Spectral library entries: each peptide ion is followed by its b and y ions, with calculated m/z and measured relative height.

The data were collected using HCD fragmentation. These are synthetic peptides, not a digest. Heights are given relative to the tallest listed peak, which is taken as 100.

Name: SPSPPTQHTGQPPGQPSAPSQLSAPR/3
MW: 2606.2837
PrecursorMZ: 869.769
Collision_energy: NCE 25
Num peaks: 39
185.092 5 b2
272.124 3 b3
272.172 2 y2
343.209 1 y3
428.238 4 y8^2
430.241 2 y4
463.756 2 y9^2
543.325 1 y5
555.799 32 y11^2
559.765 6 b11^2
608.291 6 b12^2
656.818 1 b13^2
685.328 4 b14^2
695.336 1 b7
696.865 3 y14^2
745.392 100 y15^2
749.358 62 b15^2
797.884 2 b16^2
809.421 1 y16^2
832.395 2 b8
841.400 2 b17^2
855.468 21 y8
876.919 8 b18^2
926.505 4 y9
933.442 1 b9
956.985 1 y19^2
990.464 1 b10
1013.537 4 y10
1110.590 56 y11
1118.522 41 b11
1120.064 2 y22^2
1168.591 8 y23^2
1212.107 3 y24^2
1238.649 1 y12
1295.670 2 y13
1369.650 1 b14
1392.723 4 y14
1489.776 2 y15
1497.708 7 b15

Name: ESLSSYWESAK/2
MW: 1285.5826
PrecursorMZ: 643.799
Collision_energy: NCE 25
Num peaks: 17
147.113 6 y1
217.082 19 b2
218.150 6 y2
305.182 22 y3
330.166 6 b3
392.187 3 y6^2
417.198 4 b4
434.225 22 y4
479.219 6 y8^2
535.761 9 y9^2
620.304 55 y5
783.367 51 y6
853.373 2 b7
870.399 76 y7
957.431 100 y8
1070.515 23 y9
1157.547 4 y10

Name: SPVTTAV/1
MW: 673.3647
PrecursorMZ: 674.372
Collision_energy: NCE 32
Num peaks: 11
118.086 3 y1
185.092 92 b2
189.123 30 y2
284.160 100 b3
290.171 7 y3
385.208 73 b4
391.219 21 y4
486.256 21 b5
490.287 1 y5
557.293 25 b6
587.340 6 y6

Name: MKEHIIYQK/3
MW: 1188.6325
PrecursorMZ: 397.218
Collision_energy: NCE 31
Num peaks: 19
147.113 57 y1
260.143 3 b2
263.626 8 b4^2
275.171 46 y2
320.168 14 b5^2
376.710 11 b6^2
389.185 8 b3
401.235 41 y6^2
438.235 100 y3
465.756 12 y7^2
526.244 61 b4
529.803 43 y8^2
551.319 83 y4
639.328 31 b5
664.403 30 y5
752.412 12 b6
801.462 23 y6
915.476 3 b7
930.504 18 y7

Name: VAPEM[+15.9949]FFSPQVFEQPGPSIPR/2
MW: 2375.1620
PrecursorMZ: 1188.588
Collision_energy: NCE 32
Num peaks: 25
175.119 6 y1
272.172 39 y2
385.256 4 y3
397.208 3 b4
544.244 6 b5
569.341 11 y5
626.362 8 y6
691.312 17 b6
723.415 99 y7
726.386 4 y13^2
838.380 6 b7
851.473 25 y8
925.412 5 b8
980.516 15 y9
1103.536 8 y19^2
1127.584 37 y10
1139.054 1 y20^2
1150.524 2 b10
1226.653 12 y11
1249.592 2 b11
1354.711 8 y12
1451.764 100 y13
1538.796 51 y14
1685.865 22 y15
1832.933 9 y16

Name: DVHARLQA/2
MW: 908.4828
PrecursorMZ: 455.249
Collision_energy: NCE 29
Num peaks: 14
215.103 3 b2
218.114 2 y2
290.154 3 b5^2
346.696 2 b6^2
348.201 100 y6^2
352.162 13 b3
397.735 10 y7^2
410.725 8 b7^2
423.199 1 b4
487.299 12 y4
558.336 52 y5
579.300 3 b5
692.384 3 b6
695.395 40 y6

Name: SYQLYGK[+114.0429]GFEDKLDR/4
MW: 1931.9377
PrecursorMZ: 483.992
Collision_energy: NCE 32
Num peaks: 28
175.119 38 y1
202.119 2 y3^2
251.103 28 b2
266.166 12 y4^2
290.146 18 y2
323.680 25 y5^2
379.161 31 b3
388.201 12 y6^2
403.230 50 y3
407.879 16 y9^3
426.886 3 y10^3
461.735 14 y7^2
481.241 26 y11^3
490.246 99 y8^2
492.245 10 b4
518.935 5 y12^3
531.325 32 y4
611.315 68 y9^2
639.826 100 y10^2
646.352 35 y5
655.309 2 b5
721.357 61 y11^2
775.394 28 y6
777.899 12 y12^2
922.463 11 y7
923.460 5 y14^2
979.484 53 y8
1278.644 3 y10

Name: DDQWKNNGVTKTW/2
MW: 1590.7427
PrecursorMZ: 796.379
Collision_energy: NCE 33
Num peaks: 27
205.097 36 y1
231.061 38 b2
306.145 88 y2
359.120 100 b3
434.240 35 y3
451.194 2 b7^2
479.704 5 b8^2
524.283 4 y9^2
535.287 28 y4
545.199 25 b4
579.762 4 b10^2
617.322 7 y10^2
634.356 2 y5
643.810 1 b11^2
681.352 6 y11^2
691.377 6 y6
694.334 35 b12^2
738.865 5 y12^2
805.420 5 y7
901.380 6 b7
919.463 14 y8
958.401 8 b8
1047.558 15 y9
1057.470 8 b9
1158.517 6 b10
1233.637 6 y10
1286.612 5 b11

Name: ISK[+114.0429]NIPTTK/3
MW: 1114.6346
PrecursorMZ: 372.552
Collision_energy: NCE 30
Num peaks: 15
147.113 16 y1
175.108 1 y3^2
201.123 10 b2
223.634 22 y4^2
248.160 34 y2
279.156 1 b4^2
349.208 24 y3
384.224 1 b6^2
443.261 7 b3
446.261 100 y4
458.267 1 y7^2
557.304 19 b4
559.345 4 y5
670.388 2 b5
673.388 12 y6

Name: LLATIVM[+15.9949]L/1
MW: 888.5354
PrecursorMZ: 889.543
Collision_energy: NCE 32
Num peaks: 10
227.175 52 b2
279.137 80 y2
298.213 27 b3
378.206 72 y3
399.260 100 b4
491.290 8 y4
512.344 30 b5
592.337 6 y5
611.413 13 b6
758.448 4 b7

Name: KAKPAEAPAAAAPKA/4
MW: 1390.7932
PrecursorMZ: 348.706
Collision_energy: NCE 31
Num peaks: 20
158.105 3 y3^2
200.139 7 b2
218.150 28 y2
313.187 5 b6^2
315.203 100 y3
328.234 3 b3
348.706 44 y8^2
386.240 20 y4
397.232 20 b8^2
432.751 26 b9^2
457.277 18 y5
468.269 14 b10^2
496.324 5 b5
528.314 13 y6
599.351 12 y7
625.367 5 b6
696.404 19 y8
767.441 7 y9
864.494 4 b9
935.531 3 b10

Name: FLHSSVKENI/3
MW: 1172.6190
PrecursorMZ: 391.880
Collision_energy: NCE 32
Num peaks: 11
132.102 66 y1
261.160 18 b2
398.219 100 b3
457.241 39 y8^2
464.748 24 b8^2
485.251 16 b4
503.282 34 y4
521.769 19 b9^2
572.283 31 b5
671.351 49 b6
776.415 14 y7

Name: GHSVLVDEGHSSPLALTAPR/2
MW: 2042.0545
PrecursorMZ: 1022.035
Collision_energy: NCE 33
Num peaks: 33
175.119 10 y1
195.088 65 b2
272.172 28 y2
282.120 74 b3
343.209 21 y3
381.188 60 b4
444.257 31 y4
494.272 92 b5
557.341 26 y5
575.322 29 y11^2
593.341 55 b6
628.378 19 y6
708.367 39 b7
725.868 10 y14^2
775.402 10 y15^2
831.944 28 y16^2
837.410 29 b8
838.515 63 y8
881.478 26 y17^2
894.432 20 b9
924.994 44 y18^2
925.547 79 y9
993.524 6 y19^2
1012.579 86 y10
1031.490 20 b10
1118.522 16 b11
1149.637 53 y11
1205.555 12 b12
1206.659 100 y12
1335.702 62 y13
1450.729 95 y14
1549.797 54 y15
1662.881 26 y16

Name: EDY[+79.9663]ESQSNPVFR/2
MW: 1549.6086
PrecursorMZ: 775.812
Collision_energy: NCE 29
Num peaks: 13
175.119 24 y1
245.077 12 b2
322.187 26 y2
488.106 14 b3
518.309 100 y4
617.149 9 b4
632.352 28 y5
653.777 4 y10^2
719.383 57 y6
847.442 28 y7
934.474 49 y8
1063.517 16 y9
1306.546 4 y10